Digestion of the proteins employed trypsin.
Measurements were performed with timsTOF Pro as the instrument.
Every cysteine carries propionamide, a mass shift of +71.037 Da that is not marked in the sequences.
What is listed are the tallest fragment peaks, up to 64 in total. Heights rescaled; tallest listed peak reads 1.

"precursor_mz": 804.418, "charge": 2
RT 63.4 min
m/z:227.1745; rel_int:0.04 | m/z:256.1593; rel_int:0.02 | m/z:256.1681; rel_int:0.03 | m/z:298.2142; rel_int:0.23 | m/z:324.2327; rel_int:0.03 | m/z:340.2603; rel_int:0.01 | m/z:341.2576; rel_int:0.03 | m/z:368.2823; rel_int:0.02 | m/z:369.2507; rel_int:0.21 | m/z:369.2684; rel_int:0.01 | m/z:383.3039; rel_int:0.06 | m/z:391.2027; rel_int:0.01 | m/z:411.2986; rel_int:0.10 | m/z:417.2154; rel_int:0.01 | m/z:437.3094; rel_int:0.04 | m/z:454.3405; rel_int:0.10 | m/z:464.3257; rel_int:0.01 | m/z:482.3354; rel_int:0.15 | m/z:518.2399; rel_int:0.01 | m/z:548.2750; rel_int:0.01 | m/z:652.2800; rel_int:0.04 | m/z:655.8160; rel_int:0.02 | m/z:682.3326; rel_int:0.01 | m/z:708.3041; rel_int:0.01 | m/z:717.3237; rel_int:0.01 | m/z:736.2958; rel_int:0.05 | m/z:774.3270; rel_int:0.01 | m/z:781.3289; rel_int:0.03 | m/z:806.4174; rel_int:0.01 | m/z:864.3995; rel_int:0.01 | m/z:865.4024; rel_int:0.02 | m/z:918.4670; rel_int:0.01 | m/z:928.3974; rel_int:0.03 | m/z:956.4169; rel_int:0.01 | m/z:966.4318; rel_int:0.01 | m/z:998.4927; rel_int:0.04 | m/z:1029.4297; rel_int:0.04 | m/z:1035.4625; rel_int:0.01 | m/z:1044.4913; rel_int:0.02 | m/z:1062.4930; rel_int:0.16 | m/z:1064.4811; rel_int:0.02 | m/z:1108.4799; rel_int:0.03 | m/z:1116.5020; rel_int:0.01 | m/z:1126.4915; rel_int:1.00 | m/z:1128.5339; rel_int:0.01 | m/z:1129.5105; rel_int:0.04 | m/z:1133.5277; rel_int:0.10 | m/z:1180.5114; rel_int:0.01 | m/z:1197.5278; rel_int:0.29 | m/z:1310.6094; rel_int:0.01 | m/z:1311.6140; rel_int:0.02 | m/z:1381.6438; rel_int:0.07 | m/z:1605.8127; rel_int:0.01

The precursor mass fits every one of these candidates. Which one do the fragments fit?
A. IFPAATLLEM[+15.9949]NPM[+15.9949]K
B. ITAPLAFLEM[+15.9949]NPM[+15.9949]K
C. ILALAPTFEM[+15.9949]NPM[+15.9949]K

Which one? C, ILALAPTFEM[+15.9949]NPM[+15.9949]K.

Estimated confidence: 0.99
Marked peaks: 1126.49 = y9, 1197.53 = y10, 298.21 = b3, 369.25 = internal LALA, 1062.49 = y9-CH4SO, 482.34 = b5, 454.34 = a5, 411.30 = b4, 1133.53 = y10-CH4SO, 1381.64 = y12, 383.30 = a4, 736.30 = internal PTFEM[+15.9949]N, 227.17 = b2, 1029.43 = y8, 652.28 = y5, 1108.48 = y9-H2O, 928.40 = y7, 781.33 = y6, 256.17 = internal ALA, 1311.61 = y11 iso1, 655.82 = y11 2+, 1180.51 = y10-NH3, 417.22 = internal APTF, 682.33 = y12-H2O 2+, 1310.61 = y11, 864.40 = y7-CH4SO, 717.32 = y6-CH4SO, 464.33 = b5-H2O, 391.20 = y3